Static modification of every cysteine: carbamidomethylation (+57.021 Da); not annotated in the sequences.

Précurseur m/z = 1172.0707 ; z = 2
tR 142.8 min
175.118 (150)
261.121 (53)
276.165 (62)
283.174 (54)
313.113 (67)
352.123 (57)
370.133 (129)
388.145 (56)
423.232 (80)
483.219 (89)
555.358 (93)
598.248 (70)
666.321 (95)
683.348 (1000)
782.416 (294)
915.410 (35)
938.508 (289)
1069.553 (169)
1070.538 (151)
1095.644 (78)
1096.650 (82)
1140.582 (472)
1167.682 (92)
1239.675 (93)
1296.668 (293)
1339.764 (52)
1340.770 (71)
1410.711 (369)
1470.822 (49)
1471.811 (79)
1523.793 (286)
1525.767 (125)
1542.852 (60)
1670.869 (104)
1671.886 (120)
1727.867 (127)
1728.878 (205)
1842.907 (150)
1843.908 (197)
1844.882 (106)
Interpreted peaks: {"175.118": "y1", "261.121": "internal PY", "276.165": "y2", "370.133": "b5-18", "388.145": "b5", "423.232": "y3", "483.219": "b6-18", "598.248": "b7-18", "666.321": "y5-17", "683.348": "y5", "782.416": "y6", "915.410": "b10-18", "938.508": "y8", "1069.553": "y9", "1140.582": "y10", "1296.668": "y12", "1410.711": "y13", "1523.793": "y14", "1670.869": "y15", "1671.886": "y15 13C", "1727.867": "y16", "1728.878": "y16 13C", "1842.907": "y17", "1843.908": "y17 13C"}
Candidate peptides:
1) GDGGTIDGFLNGVAMGVVPYFTR - 99%
Mods: none | Calculated monoisotopic mass: 2342.1365 Da | Mass error: -4.1 ppm | Intensity explained: 79% | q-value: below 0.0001 | Protein: NADH dehydrogenase I, L subunit (nuoL, Q5LPT4) | Neutral mass: 2342.127 Da | Order not fixed by the main ion series: G1-T5, G12-V13, G16-V17, P19-Y20

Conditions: The study's record names Alteromonas macleodii and Ruegeria pomeroyi DSS-3. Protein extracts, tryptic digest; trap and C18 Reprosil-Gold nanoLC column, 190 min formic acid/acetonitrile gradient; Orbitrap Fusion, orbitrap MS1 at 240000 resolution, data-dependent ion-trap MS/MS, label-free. Recorded for this sample: strain: DSS-3; material: cells; medium: glucose + acetate. Protein digestion was performed with trypsin. Measurements were performed with Orbitrap Fusion as the instrument.